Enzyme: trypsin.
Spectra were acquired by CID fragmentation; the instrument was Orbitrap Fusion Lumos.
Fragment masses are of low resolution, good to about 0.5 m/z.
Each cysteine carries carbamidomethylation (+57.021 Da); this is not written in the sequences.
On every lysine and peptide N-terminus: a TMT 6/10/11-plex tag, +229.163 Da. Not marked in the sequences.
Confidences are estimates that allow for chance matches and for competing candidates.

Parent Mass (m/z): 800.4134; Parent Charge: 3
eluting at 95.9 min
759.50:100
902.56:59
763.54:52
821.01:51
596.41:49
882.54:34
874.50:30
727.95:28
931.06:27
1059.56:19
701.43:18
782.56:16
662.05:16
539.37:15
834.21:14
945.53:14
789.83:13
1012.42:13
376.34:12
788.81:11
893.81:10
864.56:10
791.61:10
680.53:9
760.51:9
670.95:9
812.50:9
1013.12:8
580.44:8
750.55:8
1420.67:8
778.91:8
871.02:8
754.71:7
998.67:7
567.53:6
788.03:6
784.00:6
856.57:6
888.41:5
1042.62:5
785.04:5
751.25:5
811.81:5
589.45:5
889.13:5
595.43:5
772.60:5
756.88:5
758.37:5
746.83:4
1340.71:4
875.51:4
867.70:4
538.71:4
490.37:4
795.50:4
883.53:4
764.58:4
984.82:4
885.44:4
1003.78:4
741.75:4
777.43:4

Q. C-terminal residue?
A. K (lysine).

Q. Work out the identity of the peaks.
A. 376.34 (y1), 596.41 (y3), 759.50 (y4), 874.50 (y5), 945.53 (y6), 1059.56 (y7), 1420.67 (y10), 567.53 (b3), 680.53 (b4), 795.50 (b5), 882.54 (b6), 490.37 (b7++), 589.45 (b9++), 1340.71 (b10), 670.95 (b10++), 727.95 (b11++), 763.54 (b12++), 821.01 (b13++), 902.56 (b14++), 931.06 (b15++), 1012.42 (b16++), 856.57 (y5-H2O), 750.55 (y11-H2O++), 777.43 (b5-H2O), 864.56 (b6-H2O), 580.44 (b9-H2O++), 662.05 (b10-H2O++), 539.37 (y2 or a3), 760.51 (y4 isotope), 875.51 (y5 isotope), 883.53 (b6 isotope)

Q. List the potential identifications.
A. SHLIDSPPTYNADYGYK - 99%

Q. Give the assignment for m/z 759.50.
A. m/z 759.50 is due to y4, that is, the last 4 residues (YGYK), charge 1+.

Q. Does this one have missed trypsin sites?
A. Missed sites: 0.